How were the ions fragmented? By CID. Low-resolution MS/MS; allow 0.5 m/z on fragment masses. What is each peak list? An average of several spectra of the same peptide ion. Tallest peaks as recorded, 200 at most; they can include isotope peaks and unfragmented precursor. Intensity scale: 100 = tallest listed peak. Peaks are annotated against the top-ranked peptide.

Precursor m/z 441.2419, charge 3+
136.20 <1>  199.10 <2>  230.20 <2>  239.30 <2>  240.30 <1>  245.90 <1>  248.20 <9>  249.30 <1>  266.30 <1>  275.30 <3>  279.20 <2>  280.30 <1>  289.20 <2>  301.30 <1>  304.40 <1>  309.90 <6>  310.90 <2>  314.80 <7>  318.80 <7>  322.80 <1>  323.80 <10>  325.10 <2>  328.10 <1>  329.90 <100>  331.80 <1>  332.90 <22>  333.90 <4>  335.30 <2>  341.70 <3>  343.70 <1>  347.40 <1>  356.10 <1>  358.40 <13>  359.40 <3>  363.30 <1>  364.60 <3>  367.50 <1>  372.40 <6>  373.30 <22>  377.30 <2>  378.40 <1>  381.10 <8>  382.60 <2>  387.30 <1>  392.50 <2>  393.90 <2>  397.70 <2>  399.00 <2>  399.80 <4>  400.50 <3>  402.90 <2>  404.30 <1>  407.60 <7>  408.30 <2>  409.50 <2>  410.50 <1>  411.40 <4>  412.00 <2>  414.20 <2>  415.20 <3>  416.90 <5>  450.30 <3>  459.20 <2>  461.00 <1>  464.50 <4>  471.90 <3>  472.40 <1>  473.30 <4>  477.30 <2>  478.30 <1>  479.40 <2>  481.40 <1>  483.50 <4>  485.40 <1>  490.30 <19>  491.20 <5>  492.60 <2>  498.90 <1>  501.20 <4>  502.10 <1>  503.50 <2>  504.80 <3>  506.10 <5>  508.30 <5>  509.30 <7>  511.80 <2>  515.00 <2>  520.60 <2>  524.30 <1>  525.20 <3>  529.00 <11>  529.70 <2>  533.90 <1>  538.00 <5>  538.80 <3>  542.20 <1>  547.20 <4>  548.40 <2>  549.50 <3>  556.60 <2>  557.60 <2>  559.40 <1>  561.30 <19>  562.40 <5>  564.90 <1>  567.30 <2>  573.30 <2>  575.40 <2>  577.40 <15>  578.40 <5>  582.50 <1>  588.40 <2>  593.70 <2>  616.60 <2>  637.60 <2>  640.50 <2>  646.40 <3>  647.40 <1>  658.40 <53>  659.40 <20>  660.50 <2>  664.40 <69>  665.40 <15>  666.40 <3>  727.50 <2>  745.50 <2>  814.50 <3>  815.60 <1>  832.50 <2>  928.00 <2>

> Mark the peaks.
y2-H2O (230.20), y2 (248.20), b6-H2O^2 (323.80), y6^2 (329.90), b6^2 (332.90), y7^2 (373.30), y3 (377.30), y4 (490.30), y4+i (491.20), b10-H2O^2 (529.00), y5 (561.30), y5+i (562.40), b5 (577.40), b5+i (578.40), b6-H2O (646.40), b6-H2O+i (647.40), y6 (658.40), y6+i (659.40), b6 (664.40), b6+i (665.40), y7 (745.50)

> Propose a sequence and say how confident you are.
VRYSASPALETK (confident, 99%)

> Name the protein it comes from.
Large ribosomal subunit protein uL22A (rpl1701, O14339), residues 2 to 13.